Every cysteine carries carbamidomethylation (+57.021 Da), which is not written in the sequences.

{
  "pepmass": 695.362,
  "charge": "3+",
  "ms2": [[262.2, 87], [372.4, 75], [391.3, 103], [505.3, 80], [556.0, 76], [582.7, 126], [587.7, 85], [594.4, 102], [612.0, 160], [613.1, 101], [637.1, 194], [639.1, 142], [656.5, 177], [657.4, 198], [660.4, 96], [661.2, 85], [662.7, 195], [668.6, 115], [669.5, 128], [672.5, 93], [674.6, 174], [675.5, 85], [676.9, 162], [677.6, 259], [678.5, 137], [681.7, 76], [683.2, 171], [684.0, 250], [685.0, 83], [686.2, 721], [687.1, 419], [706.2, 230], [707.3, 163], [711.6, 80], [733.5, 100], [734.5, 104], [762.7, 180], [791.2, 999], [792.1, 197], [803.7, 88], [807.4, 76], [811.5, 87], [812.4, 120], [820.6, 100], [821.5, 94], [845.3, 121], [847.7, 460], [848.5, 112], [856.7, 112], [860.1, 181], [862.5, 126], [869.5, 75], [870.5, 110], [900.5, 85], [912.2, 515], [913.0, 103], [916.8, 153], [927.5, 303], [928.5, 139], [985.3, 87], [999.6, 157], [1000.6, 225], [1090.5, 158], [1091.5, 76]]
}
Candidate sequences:
#1 FNELGLSVQSHTDPVITAR - near certain
Mods: none | Formula: C91H146N26O30 | Theoretical neutral mass: 2083.0698 Da | Bond coverage: 9 of 18 | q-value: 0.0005 | Order not fixed by the main ion series: F1-N2, V8-S10, H11-D13, P14-I16, T17-R19
Annotated peaks:
656.5,y6
505.3,y9 2+
662.7,y12 2+
762.7,y14 2+
791.2,y15 2+
847.7,y16 2+
912.2,y17 2+
262.2,b2
391.3,b3
674.6,b6
869.5,b16 2+
657.4,b12 2+ or b6-NH3
706.2,y13 2+ or b13-H2O 2+
675.5,b6 M+1

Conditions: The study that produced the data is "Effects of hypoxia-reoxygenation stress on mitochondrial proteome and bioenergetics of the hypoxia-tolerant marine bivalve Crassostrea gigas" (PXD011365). Organism: Magallana gigas. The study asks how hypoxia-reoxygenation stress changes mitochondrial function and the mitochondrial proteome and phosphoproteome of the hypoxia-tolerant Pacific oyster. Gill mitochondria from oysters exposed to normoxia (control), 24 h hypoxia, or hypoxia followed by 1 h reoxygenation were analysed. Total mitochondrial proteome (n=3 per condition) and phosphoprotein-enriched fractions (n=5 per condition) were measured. Experimental condition: material: gill mitochondria; extract: phosphoprotein-enriched mitochondrial proteins. Proteins were proteolysed with trypsin. Fragment tolerance: 0.5 m/z.